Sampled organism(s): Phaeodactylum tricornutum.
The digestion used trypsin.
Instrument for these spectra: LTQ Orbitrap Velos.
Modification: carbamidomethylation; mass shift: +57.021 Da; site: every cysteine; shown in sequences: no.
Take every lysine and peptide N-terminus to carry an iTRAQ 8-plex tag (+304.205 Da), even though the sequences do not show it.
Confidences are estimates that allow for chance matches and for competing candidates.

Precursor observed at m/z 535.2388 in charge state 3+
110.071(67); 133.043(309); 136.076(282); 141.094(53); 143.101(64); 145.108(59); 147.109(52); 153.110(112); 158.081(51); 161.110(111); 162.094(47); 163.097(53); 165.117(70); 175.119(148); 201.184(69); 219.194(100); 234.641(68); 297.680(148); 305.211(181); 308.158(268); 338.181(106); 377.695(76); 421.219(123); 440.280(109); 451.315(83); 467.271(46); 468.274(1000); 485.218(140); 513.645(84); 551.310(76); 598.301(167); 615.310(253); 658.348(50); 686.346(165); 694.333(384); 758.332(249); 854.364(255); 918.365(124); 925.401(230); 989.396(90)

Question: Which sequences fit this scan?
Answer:
  YM(ox)ACCLM(ox)YR, firm

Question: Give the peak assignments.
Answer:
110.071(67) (none); 133.043(309) (imm. C(cam)); 136.076(282) (imm. Y); 141.094(53) (none); 143.101(64) (none); 145.108(59) (none); 147.109(52) (none); 153.110(112) (none); 158.081(51) (none); 161.110(111) (none); 162.094(47) (none); 163.097(53) (none); 165.117(70) (none); 175.119(148) (y1); 201.184(69) (none); 219.194(100) (none); 234.641(68) (none); 297.680(148) (none); 305.211(181) (whole tag); 308.158(268) (none); 338.181(106) (y2); 377.695(76) (none); 421.219(123) (y3-CH4SO); 440.280(109) (a1); 451.315(83) (none); 467.271(46) (none); 468.274(1000) (b1); 485.218(140) (y3); 513.645(84) (none); 551.310(76) (b2-CH4SO); 598.301(167) (y4); 615.310(253) (b2); 658.348(50) (a3); 686.346(165) (b3); 694.333(384) (y5-CH4SO); 758.332(249) (y5); 854.364(255) (y6-CH4SO); 918.365(124) (y6); 925.401(230) (y7-CH4SO); 989.396(90) (y7)